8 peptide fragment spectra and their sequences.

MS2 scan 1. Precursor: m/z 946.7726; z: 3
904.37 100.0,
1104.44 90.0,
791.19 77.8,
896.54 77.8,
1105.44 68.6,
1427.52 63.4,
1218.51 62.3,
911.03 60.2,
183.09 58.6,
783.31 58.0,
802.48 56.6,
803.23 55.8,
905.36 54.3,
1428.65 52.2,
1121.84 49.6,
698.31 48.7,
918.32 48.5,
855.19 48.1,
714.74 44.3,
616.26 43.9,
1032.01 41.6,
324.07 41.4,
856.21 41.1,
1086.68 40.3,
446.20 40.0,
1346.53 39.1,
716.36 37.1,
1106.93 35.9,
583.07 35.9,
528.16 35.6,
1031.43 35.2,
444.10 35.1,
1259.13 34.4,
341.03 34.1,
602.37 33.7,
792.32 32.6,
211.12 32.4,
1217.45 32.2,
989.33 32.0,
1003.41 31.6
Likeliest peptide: C(+57.02)EDASYEAQQTQPLLTVLDDDEGLK
Conf.: fairly confident
Alternative assignments: none in contention
Formula: C119H188N30O48S
Cleavages seen: 8 of 24
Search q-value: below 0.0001
Labelled peaks: y4 446.20 | y13^2 714.74 | y7 791.19 | y7 iso1 792.32 | b14-H2O^2 802.48 | b7 855.19 | y8 904.37 | y8 iso1 905.36 | b16^2 918.32 | y9 1003.41 | y10 1104.44 | y10 iso1 1105.44 | y11 or y22^2 1217.45 | b24^2 1346.53

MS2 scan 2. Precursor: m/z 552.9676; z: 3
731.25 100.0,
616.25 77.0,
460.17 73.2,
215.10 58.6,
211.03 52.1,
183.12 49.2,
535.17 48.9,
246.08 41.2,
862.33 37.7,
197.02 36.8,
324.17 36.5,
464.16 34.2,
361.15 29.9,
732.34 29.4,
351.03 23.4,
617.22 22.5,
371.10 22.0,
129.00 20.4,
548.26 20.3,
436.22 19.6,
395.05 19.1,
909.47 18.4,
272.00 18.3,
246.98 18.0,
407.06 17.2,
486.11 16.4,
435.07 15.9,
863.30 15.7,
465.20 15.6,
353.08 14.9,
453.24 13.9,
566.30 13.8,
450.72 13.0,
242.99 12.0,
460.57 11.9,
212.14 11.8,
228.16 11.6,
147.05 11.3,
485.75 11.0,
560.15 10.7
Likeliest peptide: EIPIIASAMDGVVDVK
Conf.: confident
Alternative assignments: none in contention
Formula: C73H125N17O24S
Cleavages seen: 10 of 15
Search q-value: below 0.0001
Labelled peaks: y1-H2O 129.00 | y1 147.05 | a2 215.10 | y2-H2O 228.16 | b2 242.99 | y2 246.08 | y3 361.15 | b4 453.24 | y4 460.17 | b9^2 464.16 | b5-H2O 548.26 | b5 566.30 | y6 616.25 | y6 iso1 617.22 | y7 731.25 | y7 iso1 732.34 | y8 862.33 | y8 iso1 863.30

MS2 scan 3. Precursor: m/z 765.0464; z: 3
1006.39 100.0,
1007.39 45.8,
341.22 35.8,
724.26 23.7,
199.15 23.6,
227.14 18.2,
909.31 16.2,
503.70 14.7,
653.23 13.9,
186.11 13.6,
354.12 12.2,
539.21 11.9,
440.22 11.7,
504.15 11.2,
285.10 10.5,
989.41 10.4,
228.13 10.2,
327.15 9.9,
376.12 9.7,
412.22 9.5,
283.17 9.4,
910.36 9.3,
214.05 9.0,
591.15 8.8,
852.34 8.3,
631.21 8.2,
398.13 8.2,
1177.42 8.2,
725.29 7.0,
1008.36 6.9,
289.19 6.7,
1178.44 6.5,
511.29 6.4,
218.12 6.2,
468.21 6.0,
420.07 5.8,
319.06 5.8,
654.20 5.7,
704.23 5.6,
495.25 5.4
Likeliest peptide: IINVASVSGQM(+15.99)GNPGQANYSAAK
Conf.: confident
Alternative assignments: none in contention
Formula: C96H157N29O34S
Cleavages seen: 14 of 22
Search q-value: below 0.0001
Labelled peaks: a2 199.15 | y2 218.12 | b2 227.14 | y3 289.19 | y6^2 327.15 | b3 341.22 | y4 376.12 | a4 412.22 | b4 440.22 | y10^2 503.70 | b5 511.29 | y5 539.21 | y6 653.23 | y6 iso1 654.20 | y7 724.26 | y7 iso1 725.29 | y8 852.34 | y9 909.31 | y9 iso1 910.36 | y10-NH3 989.41 | y10 1006.39 | y10 iso1 1007.39 | y12 1177.42 | y12 iso1 1178.44

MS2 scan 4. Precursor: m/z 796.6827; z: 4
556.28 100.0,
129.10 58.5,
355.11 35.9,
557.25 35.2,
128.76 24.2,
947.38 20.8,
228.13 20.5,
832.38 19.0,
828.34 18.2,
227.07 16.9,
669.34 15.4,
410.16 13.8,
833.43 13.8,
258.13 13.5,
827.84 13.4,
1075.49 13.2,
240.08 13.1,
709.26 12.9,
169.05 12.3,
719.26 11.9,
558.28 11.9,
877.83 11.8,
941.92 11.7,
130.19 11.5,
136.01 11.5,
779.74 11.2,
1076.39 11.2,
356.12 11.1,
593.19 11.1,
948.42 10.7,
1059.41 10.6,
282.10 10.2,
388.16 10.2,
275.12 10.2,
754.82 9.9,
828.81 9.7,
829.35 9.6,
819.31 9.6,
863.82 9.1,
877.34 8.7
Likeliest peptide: VKPEKPPAVESKPFAEFVQQDYLPALQK
Conf.: fairly confident
Alternative assignments: none in contention
Formula: C149H231N35O42
Cleavages seen: 8 of 27
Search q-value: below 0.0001
Labelled peaks: y1-H2O 129.10 | Y immonium 136.01 | b2 228.13 | y2-NH3 258.13 | y2 275.12 | y3 388.16 | y5 556.28 | y5 iso1 557.25 | y6 669.34 | y20^3 779.74 | y7 832.38 | b17^2 941.92 | y8 or y16^2 947.38 | y9 or b10 1075.49

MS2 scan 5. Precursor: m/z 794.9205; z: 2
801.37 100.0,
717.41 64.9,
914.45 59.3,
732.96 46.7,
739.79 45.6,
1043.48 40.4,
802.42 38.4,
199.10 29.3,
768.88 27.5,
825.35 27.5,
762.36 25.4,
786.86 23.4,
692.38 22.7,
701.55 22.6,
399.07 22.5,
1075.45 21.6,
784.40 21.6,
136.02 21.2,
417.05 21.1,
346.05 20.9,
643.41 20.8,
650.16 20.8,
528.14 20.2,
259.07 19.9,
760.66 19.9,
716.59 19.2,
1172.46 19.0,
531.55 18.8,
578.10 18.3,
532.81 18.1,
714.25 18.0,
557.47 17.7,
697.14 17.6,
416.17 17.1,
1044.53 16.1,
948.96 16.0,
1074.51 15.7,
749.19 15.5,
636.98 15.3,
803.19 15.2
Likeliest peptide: (-17.03)-QFASEEISAQVLRK
Conf.: confident
Alternative assignments: none in contention
Formula: C70H113N19O23
Cleavages seen: 10 of 13
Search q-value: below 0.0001
Labelled peaks: b2 259.07 | b4-H2O 399.07 | y3 416.17 | b4 417.05 | b5-H2O 528.14 | y5 643.41 | y6 714.25 | y13^2 739.79 | y7-NH3 784.40 | y7 801.37 | y7 iso1 802.42 | y8 914.45 | y9 1043.48 | y9 iso1 1044.53 | b10 1074.51 | y10 1172.46

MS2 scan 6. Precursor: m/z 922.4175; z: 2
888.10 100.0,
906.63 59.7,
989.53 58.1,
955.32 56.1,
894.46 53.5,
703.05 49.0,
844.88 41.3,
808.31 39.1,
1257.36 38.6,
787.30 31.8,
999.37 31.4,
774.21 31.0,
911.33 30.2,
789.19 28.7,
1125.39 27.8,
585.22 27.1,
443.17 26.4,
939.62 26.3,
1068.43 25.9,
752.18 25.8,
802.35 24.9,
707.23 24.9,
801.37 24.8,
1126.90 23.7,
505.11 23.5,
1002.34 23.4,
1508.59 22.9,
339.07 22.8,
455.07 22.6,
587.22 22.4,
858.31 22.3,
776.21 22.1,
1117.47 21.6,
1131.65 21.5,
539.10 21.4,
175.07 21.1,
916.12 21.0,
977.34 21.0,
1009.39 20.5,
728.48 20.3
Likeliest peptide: GQSAEM(+15.99)VVDGFFQEQR
Conf.: fairly confident
Alternative assignments: none in contention
Formula: C78H118N22O28S
Cleavages seen: 4 of 15
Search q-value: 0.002
Labelled peaks: y1 175.07 | b5-H2O 455.07 | y5 707.23 | b8-NH3 801.37 | y7 911.33 | y8-NH3 1009.39 | y9 1125.39

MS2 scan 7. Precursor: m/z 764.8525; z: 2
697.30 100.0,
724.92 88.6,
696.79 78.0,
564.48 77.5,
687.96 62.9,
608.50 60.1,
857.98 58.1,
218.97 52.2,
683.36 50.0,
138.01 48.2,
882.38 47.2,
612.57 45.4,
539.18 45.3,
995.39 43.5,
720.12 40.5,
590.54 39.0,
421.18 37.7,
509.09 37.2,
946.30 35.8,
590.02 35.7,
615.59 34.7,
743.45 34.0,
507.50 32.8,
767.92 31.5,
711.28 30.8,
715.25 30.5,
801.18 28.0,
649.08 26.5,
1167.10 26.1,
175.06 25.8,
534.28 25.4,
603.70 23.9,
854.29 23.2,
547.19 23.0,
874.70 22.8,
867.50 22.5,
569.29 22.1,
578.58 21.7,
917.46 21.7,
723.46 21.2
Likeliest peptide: AM(+15.99)SDIIC(+57.02)TSSNSVK
Conf.: fairly confident
Alternative assignments: none in contention
Formula: C60H105N17O25S2
Cleavages seen: 4 of 13
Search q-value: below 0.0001
Labelled peaks: b2 218.97 | b4 421.18 | y5 or b5 534.28 | y11^2 612.57 | y8 882.38 | y9 or b9 995.39

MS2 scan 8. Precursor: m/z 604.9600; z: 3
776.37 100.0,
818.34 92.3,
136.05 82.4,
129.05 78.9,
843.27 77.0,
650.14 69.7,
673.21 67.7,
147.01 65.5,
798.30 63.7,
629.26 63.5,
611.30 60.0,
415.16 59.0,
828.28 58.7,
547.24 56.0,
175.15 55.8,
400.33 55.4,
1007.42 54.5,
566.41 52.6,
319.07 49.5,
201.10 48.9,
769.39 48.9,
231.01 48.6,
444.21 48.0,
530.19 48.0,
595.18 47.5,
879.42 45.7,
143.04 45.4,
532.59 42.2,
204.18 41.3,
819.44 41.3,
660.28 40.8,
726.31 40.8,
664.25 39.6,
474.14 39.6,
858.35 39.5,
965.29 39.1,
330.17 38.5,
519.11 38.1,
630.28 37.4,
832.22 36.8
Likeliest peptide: KFDEVTHETTEVSYK
Conf.: fairly confident
Alternative assignments: none in contention
Formula: C80H121N19O29
Cleavages seen: 6 of 14
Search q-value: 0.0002
Labelled peaks: y1-H2O 129.05 | Y immonium 136.05 | y1 147.01 | y9^2 547.24 | b10^2 595.18 | y6 726.31 | y13^2 769.39 | y14^2 843.27

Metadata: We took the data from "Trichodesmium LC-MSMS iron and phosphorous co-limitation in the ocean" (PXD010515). Species: Trichodesmium erythraeum IMS101. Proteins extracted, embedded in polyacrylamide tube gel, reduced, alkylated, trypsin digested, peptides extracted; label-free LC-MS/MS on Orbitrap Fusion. Experimental condition: strain: IMS101. Digestion enzyme: trypsin. Source instrument: Orbitrap Fusion. Fragment masses are of low resolution, good to about 0.5 m/z.